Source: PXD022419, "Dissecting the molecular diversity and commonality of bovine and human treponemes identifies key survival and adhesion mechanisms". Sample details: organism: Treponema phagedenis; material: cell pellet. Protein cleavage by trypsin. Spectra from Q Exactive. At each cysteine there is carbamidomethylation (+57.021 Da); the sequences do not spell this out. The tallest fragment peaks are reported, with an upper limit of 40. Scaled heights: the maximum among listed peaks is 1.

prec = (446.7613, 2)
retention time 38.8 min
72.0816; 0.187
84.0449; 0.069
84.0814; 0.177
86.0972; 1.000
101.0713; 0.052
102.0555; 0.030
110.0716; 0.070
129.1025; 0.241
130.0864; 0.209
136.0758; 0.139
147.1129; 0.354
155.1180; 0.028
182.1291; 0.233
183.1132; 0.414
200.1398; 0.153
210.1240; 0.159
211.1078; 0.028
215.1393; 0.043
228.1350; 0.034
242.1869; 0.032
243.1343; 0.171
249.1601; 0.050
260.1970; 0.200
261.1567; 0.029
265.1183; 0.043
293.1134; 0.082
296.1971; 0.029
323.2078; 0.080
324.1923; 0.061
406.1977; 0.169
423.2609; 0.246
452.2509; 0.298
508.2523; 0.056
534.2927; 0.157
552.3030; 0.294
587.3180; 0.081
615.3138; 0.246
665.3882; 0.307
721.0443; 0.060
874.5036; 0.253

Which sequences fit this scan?
QVIEYLK
Match confidence: 99%

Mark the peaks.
[(72.0816, "imm V"), (84.0449, "imm E-H2O"), (84.0814, "imm K-NH3"), (86.0972, "imm L/I"), (101.0713, "a1"), (102.0555, "imm E"), (129.1025, "y1-H2O"), (130.0864, "y1-NH3"), (136.0758, "imm Y"), (147.1129, "y1"), (200.1398, "a2"), (210.1240, "b2-H2O"), (211.1078, "b2-NH3"), (215.1393, "internal-IE-CO"), (228.1350, "b2"), (242.1869, "y2-H2O"), (243.1343, "internal-IE"), (260.1970, "y2"), (265.1183, "internal-EY-CO"), (293.1134, "internal-EY"), (323.2078, "b3-H2O"), (324.1923, "b3-NH3"), (406.1977, "internal-IEY"), (423.2609, "y3"), (452.2509, "b4-H2O"), (534.2927, "y4-H2O"), (552.3030, "y4"), (615.3138, "b5-H2O"), (665.3882, "y5")]

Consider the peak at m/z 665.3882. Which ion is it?
m/z 665.3882 = y5; the last 5 residues (IEYLK), charge 1+.